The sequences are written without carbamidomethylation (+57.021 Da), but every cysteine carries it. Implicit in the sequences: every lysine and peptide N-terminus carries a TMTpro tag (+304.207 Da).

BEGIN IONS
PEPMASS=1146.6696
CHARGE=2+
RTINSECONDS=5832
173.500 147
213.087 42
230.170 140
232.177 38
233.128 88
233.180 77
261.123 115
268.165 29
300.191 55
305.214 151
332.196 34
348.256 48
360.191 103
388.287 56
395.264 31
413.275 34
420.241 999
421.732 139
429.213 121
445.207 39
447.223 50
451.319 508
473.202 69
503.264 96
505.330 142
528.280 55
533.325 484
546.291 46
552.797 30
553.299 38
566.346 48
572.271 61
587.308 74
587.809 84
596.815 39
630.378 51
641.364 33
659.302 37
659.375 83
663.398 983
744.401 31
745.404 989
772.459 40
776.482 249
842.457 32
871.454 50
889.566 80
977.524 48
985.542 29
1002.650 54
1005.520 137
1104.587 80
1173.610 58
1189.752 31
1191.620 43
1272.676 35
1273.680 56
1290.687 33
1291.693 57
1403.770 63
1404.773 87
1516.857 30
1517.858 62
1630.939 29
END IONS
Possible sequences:
1) DLPDPYVSVLLLPDK	secure
Molecular formula: C95[13C]14H176N18[15N]4O30
Calculated mass: 2291.3274 Da
Matched intensity: 78%
Backbone bonds with an ion: 14 of 14
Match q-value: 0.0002
Protein match: Extended synaptotagmin-1 (Esyt1, Q9Z1X1)
Location: 988-1002
Residues the ladder does not order: none
Ions assigned:
ion	m/z
b1	420.241
b4	745.404
y3	663.398
y1	451.319
b2	533.325
y4	776.482
tag ion	305.214
a2	505.330
b6	1005.520
internal PY	261.123
internal PYV	360.191
internal PY-CO	233.128
b10+i	1404.773
internal PYVSVL	659.375
y5	889.566
b7	1104.587
internal PDPY	473.202
b10	1403.770
internal PDPYV	572.271
b8-H2O	1173.610
internal SVL	300.191
y6	1002.650
b3	630.378
internal PYVS	447.223
y2	566.346
a6	977.524
internal PYVSV	546.291
b8	1191.620
internal PD	213.087
internal PDPYVS	659.302
b9-H2O	1272.676
internal SVLL	413.275
b9	1290.687
b5	842.457
b11	1516.857

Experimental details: The material is from Rattus norvegicus. Sample details: material: whole brain. Protease for the digest: trypsin. MS instrument: Orbitrap Fusion | fragmentation: HCD.